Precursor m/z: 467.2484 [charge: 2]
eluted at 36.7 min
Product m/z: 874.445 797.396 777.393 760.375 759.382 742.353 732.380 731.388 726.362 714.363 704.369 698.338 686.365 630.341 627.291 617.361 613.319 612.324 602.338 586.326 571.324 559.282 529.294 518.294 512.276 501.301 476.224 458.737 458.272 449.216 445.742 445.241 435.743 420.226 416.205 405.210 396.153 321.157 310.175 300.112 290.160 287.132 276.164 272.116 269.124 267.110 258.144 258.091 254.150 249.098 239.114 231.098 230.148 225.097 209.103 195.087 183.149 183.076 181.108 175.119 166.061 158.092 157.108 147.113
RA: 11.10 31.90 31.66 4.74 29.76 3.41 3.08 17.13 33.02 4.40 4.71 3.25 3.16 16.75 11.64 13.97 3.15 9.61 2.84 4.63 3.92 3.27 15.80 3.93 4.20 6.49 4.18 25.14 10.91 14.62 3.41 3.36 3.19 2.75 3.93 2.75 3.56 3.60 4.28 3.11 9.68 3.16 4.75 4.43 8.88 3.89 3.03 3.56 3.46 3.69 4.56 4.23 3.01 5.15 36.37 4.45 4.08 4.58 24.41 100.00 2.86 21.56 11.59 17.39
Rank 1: RC(+57.02)VLTER (confidence 0.99)
Modifications: carbamidomethylation on C2; Monoisotopic mass: 932.4862 Da; Error: -4.2 ppm; Share of listed intensity explained: 50%; Cleavages seen: 6 of 6; From protein: Pleckstrin homology-like domain family A member 3 (PHLDA3, Q9Y5J5); Protein positions: 30-36; Organism: Homo sapiens; Precursor neutral mass: 932.482 Da; Order not fixed by the main ion series: none
Ion assignments: 175.119 = y1 +R; 405.210 = y3 +TE; 518.294 = y4 +L; 617.361 = y5 +V; 777.393 = y6 +C(+57.02); 416.205 = b3 +RC(+57.02)V; 529.294 = b4 +L; 630.341 = b5 +T; 759.382 = b6 +E; 157.108 = y1-H2O; 158.092 = y1-NH3; 287.132 = y2-NH3; 760.375 = y6-NH3; 300.112 = b2-NH3; 612.324 = b5-H2O; 613.319 = b5-NH3; 742.353 = b6-NH3; 501.301 = a4; 731.388 = a6; 458.737 = p-NH3++; 231.098 = TE internal

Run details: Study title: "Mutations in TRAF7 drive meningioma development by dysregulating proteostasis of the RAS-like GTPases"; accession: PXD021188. The specimen is from Homo sapiens. Sample details: material: primary meningeal cells; extract: tryptic digest, total proteome. Protease for the digest: trypsin. Tandem mass spectra were obtained on Q Exactive HF.